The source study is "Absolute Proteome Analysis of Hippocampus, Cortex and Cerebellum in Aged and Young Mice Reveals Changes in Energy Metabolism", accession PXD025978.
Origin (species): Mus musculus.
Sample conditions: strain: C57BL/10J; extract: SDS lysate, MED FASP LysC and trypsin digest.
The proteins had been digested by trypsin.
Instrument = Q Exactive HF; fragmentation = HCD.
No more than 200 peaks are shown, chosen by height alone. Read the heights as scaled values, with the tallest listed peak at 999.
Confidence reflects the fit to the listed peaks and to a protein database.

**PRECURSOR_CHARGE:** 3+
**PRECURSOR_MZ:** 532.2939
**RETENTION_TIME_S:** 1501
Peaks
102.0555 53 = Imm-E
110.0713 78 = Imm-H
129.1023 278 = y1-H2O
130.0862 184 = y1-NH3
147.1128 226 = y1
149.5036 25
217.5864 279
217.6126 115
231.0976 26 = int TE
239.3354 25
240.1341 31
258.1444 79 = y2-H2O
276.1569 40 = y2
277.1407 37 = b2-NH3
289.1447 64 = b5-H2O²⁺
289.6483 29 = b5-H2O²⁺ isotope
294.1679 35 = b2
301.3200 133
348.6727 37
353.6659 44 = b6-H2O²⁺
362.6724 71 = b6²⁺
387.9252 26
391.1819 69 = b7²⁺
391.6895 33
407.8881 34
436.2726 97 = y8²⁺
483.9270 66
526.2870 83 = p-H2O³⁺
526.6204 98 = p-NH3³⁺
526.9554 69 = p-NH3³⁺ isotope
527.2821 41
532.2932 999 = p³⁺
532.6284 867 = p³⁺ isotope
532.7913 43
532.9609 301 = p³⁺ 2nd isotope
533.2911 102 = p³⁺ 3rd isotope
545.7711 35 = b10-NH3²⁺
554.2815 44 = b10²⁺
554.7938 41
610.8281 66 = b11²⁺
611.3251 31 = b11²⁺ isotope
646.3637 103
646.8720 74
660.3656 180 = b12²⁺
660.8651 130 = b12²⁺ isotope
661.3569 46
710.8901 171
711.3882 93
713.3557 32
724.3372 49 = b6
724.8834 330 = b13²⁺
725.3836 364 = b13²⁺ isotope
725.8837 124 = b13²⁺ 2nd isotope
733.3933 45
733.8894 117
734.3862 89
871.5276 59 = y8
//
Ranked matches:
1) HREATEGAVRLVEK, very high, 99%
Modifications: none; Calculated mass: 1593.8587 Da; Precursor error: +0.7 ppm; Intensity explained: 76%; Backbone bonds with an ion: 7 of 13; Organism: Mus musculus; Neutral mass: 1593.860 Da